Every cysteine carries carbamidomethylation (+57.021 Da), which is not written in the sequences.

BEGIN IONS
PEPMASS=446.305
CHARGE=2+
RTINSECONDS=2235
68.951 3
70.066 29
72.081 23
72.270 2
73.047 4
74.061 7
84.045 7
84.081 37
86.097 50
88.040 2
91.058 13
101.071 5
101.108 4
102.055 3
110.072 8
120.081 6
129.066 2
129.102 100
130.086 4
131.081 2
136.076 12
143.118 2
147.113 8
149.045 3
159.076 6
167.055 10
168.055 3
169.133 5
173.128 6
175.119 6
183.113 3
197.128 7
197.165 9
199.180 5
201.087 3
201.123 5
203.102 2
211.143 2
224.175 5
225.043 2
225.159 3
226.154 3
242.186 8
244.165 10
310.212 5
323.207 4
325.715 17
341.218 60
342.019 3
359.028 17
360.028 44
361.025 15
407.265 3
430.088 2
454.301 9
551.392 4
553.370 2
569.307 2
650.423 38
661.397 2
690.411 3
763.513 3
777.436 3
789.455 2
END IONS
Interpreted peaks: {"70.066": "immonium P", "72.081": "immonium V", "84.081": "immonium K-NH3", "86.097": "immonium L/I", "101.108": "a1", "129.102": "y1-H2O", "130.086": "y1-NH3", "147.113": "y1", "169.133": "int PV-CO", "197.128": "int PV", "211.143": "b4-NH3²⁺", "224.175": "b2-H2O", "225.159": "b2-NH3", "226.154": "y2-H2O", "242.186": "b2", "244.165": "y2", "310.212": "int LPV", "323.207": "y3-H2O", "325.715": "y6²⁺", "341.218": "y3", "407.265": "int PVLP", "454.301": "y4", "551.392": "b5", "553.370": "y5", "650.423": "y6", "763.513": "y7"}
Ranked matches:
1. KLPVLPPK [99%]
Modifications: none; Monoisotopic mass: 890.5953 Da; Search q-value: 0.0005; From protein: Mimecan (OGN, P20774); Residues: 181-188; Specificity: one end was not made by the enzyme; Residues whose order the peaks leave open: none

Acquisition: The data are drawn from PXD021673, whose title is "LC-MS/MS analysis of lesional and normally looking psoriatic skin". Sample species: Homo sapiens. Experimental condition: material: healthy skin; clinical group: healthy volunteer. Digestion was done with trypsin. Fragment spectra were generated by HCD and measured on Q Exactive.